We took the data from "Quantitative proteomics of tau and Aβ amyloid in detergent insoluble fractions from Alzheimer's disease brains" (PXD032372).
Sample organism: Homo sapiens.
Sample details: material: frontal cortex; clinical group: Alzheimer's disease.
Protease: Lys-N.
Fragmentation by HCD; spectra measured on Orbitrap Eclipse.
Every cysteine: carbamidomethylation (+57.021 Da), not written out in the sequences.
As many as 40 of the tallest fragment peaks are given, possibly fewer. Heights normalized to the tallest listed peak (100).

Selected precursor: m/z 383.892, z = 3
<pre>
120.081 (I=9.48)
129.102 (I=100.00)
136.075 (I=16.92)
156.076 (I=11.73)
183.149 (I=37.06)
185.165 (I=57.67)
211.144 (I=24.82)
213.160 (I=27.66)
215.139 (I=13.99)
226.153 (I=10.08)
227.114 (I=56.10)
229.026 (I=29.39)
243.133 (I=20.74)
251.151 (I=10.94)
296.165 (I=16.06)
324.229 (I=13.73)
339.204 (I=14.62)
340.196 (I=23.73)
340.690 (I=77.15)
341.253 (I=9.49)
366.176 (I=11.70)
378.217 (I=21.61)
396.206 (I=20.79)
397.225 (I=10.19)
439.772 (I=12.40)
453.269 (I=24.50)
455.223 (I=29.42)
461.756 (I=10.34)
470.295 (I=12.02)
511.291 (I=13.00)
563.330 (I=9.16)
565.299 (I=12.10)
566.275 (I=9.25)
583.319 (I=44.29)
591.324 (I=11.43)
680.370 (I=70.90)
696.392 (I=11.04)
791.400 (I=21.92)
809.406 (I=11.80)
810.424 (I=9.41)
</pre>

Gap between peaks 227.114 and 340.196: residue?
The match is leucine or isoleucine (L/I): gap 113.082, residue mass 113.084.

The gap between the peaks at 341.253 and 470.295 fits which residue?
Subtraction gives 129.042, which matches the residue mass of glutamate (E) (129.043).

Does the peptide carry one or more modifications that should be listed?
No reportable modification.

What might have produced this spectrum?
KVIEPKDIHA
Confidence in the match: firm, 99%

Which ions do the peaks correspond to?
y6(2+) at 340.69; y6 at 680.37; internal VI-CO at 185.17; y2 at 227.11; y5 at 583.32; y4 at 455.22; internal VI at 213.16; b2-NH3 at 211.14; b4-NH3 at 453.27; y3 at 340.20; y7-H2O at 791.40; parent-NH3(3+) at 378.22; y7-H2O(2+) at 396.21; internal IE at 243.13; internal IE-CO at 215.14; b3-NH3 at 324.23; y9(2+) at 511.29; y5-H2O at 565.30; b4 at 470.30; y7 at 809.41; internal DIH at 366.18; internal PKDIH at 591.32; internal IH at 251.15; y8(2+) at 461.76; b7-NH3(2+) at 397.23; internal PK at 226.15; b3 at 341.25

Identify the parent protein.
Methanethiol oxidase (SELENBP1, Q13228), residues 120 to 129.

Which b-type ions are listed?
b3 and b4.

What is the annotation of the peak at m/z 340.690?
You are looking at y6(2+) at m/z 340.690, which corresponds to the last 6 residues (PKDIHA), charge 2+.